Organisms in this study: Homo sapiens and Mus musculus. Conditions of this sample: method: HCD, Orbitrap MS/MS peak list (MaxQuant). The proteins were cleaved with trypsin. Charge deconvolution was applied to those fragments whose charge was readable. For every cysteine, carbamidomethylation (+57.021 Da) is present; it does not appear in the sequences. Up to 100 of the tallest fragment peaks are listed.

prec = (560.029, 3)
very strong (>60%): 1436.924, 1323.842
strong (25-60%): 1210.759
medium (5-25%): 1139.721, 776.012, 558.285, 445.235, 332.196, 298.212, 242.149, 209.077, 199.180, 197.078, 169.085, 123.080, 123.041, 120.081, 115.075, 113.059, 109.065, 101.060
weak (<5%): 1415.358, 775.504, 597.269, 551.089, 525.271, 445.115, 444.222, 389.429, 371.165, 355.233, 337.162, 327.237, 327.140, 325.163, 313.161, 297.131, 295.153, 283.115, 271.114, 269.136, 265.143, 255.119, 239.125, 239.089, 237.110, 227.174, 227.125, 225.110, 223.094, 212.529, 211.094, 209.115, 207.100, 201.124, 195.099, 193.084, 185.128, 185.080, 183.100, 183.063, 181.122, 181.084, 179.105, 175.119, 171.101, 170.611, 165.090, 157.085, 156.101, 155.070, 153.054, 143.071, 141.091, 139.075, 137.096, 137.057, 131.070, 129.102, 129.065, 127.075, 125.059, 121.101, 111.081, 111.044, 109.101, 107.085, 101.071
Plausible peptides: unknown
Measured neutral mass: 1677.065 Da